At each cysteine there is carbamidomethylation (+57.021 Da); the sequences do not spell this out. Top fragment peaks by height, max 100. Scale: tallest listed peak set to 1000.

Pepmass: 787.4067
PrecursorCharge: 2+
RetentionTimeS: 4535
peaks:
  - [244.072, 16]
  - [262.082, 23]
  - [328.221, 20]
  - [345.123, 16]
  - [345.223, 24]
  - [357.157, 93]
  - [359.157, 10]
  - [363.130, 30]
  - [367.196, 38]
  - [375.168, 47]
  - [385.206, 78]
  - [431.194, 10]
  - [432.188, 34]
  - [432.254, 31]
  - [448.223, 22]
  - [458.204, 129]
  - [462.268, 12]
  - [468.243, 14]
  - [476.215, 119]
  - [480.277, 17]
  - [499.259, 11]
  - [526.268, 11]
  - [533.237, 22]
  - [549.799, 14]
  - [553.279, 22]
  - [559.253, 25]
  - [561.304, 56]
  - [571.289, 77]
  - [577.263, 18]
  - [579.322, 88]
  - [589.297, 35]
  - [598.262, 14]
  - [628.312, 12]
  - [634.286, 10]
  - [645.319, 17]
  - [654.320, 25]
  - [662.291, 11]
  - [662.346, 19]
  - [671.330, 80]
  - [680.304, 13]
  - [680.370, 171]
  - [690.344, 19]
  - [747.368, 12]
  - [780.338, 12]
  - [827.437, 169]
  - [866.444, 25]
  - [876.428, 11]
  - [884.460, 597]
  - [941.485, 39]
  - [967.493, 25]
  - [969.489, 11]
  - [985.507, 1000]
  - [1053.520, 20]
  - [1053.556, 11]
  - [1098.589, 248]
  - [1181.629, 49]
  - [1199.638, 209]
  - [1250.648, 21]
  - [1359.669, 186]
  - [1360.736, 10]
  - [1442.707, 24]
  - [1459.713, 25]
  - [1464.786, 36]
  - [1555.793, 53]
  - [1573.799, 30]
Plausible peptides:
1. LTCTITGFTFSGLR - 0.99
Modified residues: only the fixed ones | Calculated mass: 1572.7970 Da | Precursor mass error: +1.2 ppm | Matched intensity: 83% | Cleavages seen: 10 of 13 | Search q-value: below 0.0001 | Residues whose order the peaks leave open: L1-T2, G12-R14
Peaks accounted for: 345.223 y3, 432.254 y4, 579.322 y5, 680.370 y6, 827.437 y7, 884.460 y8, 985.507 y9, 1098.589 y10, 549.799 y10^2+, 1199.638 y11, 1359.669 y12, 375.168 b3, 476.215 b4, 589.297 b5, 690.344 b6, 747.368 b7, 866.444 y8-18, 967.493 y9-18, 1181.629 y11-18, 671.330 y12-18^2+, 1442.707 y13-18, 357.157 b3-18, 458.204 b4-18, 571.289 b5-18, 876.428 b8-18, 448.223 a4, 561.304 a5, 1573.799 precursor, 345.123 int(TCT-18), 363.130 int(TCT)

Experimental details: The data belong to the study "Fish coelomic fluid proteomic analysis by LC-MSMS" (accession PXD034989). Proteolysis: trypsin. Instrument used: timsTOF Pro.